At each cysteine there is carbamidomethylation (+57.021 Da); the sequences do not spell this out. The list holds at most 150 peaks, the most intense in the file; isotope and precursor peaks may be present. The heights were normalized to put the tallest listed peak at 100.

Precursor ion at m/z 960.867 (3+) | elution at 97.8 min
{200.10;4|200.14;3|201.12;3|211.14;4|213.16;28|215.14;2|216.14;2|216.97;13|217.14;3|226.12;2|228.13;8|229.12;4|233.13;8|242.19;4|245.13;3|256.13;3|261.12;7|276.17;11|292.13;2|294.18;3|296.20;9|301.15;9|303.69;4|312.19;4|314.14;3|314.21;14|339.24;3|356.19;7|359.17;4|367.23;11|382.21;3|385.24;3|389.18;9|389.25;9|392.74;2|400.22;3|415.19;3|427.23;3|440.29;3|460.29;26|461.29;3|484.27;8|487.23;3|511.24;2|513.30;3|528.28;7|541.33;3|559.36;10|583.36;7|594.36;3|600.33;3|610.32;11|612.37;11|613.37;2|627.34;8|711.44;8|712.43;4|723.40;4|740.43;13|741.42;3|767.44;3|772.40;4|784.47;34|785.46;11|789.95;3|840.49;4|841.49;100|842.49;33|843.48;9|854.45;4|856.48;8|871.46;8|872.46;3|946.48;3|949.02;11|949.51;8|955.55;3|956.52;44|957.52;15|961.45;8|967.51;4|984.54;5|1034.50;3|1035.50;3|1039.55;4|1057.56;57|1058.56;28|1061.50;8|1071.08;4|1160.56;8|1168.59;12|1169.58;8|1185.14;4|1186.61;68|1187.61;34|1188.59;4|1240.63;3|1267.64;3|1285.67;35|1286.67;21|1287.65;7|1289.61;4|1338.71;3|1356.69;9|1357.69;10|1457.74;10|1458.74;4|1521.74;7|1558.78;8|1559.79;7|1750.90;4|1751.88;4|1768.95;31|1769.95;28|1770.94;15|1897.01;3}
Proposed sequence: VLTAQNIMIKPLTTAVETDGPQVALTR
Conf.: 99%
Elemental formula: C126H218N34O40S; Theoretical neutral mass: 2879.5790 Da; Matched intensity: 82%; Cleavages seen: 22 of 26; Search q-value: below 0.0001; Protein match: Quaternary amine transport ATP-binding protein (IGS65_002935, A0AAX1K3U8); Protein's organism: Streptococcus mutans
Fragment annotation:
200.10: internal-AQ
200.14: internal-NI-CO
201.12: internal-VE-CO
211.14: internal-PL
213.16: b2
215.14: internal-LT
217.14: internal-IM-CO
226.12: internal-PQ
228.13: internal-NI
229.12: internal-VE
242.19: internal-IK
245.13: internal-IM
276.17: y2
294.18: internal-PLT-H2O
296.20: b3-H2O
301.15: internal-TAQ
312.19: internal-PLT
314.14: internal-AQN
314.21: b3
339.24: internal-IKP
356.19: internal-QNI
359.17: internal-NIM
367.23: b4-H2O
382.21: internal-GPQV
385.24: b4
389.25: y3
392.74: y7²⁺
415.19: internal-TAQN
460.29: y4
461.29: y4 13C
484.27: internal-PLTTA
487.23: internal-QNIM
513.30: b5
541.33: y5-H2O
559.36: y5
610.32: b6-NH3
627.34: b6
712.43: a7
723.40: b7-NH3
740.43: b7
767.44: y7-NH3
784.47: y7
785.46: y7 13C
789.95: b15-NH3²⁺
841.49: y8
842.49: y8 13C
854.45: b8-NH3
871.46: b8
872.46: b8 13C
949.02: y18²⁺
956.52: y9
957.52: y9 13C
967.51: b9-NH3
984.54: b9
1039.55: y10-H2O
1057.56: y10
1058.56: y10 13C
1071.08: y20²⁺
1168.59: y11-H2O
1169.58: y11-NH3
1186.61: y11
1187.61: y11 13C
1267.64: y12-H2O
1285.67: y12
1286.67: y12 13C
1338.71: y13-H2O
1356.69: y13
1357.69: y13 13C
1457.74: y14
1458.74: y14 13C
1558.78: y15
1559.79: y15 13C
1750.90: y17-H2O
1751.88: y17-NH3
1768.95: y17
1769.95: y17 13C
1770.94: y17 13C2
1897.01: y18

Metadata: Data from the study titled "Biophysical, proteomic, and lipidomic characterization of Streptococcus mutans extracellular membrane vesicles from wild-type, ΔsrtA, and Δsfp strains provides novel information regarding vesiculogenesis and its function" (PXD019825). Source species: Streptococcus mutans serotype C. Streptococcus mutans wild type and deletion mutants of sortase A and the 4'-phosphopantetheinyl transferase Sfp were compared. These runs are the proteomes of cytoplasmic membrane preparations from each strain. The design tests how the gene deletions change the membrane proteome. Conditions of this sample: material: cytoplasmic membrane; medium: Terleckyj defined medium; genotype: srtA deletion. Proteins were proteolysed with trypsin. Acquired on Q Exactive HF.